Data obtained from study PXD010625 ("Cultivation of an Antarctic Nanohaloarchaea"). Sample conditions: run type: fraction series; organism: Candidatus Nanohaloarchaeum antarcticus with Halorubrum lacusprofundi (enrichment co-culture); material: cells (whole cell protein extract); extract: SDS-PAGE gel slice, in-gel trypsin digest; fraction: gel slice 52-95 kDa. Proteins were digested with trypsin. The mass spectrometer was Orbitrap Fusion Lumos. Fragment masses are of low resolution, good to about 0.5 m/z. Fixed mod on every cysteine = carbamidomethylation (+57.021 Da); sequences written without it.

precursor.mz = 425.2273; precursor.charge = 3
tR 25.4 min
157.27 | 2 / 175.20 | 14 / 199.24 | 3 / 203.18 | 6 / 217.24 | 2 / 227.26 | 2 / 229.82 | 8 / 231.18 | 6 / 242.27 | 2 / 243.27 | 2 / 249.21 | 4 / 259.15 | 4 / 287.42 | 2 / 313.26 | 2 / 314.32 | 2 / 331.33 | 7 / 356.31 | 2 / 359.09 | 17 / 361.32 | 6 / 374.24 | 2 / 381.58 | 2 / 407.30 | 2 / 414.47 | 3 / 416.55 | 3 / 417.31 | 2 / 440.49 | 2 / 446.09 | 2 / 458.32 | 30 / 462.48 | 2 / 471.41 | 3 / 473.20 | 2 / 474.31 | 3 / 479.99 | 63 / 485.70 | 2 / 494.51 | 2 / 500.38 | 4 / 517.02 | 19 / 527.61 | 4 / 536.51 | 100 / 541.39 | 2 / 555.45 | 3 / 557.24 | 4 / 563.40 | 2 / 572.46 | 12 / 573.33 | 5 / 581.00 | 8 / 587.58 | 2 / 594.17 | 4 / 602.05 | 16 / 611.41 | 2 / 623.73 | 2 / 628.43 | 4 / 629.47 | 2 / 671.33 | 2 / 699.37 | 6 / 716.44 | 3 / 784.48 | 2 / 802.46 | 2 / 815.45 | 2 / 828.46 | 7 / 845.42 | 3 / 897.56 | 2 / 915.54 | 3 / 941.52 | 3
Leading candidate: AMILEAQGERR - confident
Modified residues: none
Molecular formula: C52H92N18O17S
Matched intensity: 56%
Bond coverage: 8 of 10
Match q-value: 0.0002
Order taken from the database: A6-Q7, G8-E9
Interpreted peaks: 175.20 y1 | 203.18 b2 | 331.33 y2 | 359.09 y6++ | 479.99 y8++ | 500.38 y4-NH3 | 517.02 y4 | 536.51 y9++ | 602.05 y10++ | 716.44 y6 | 845.42 y7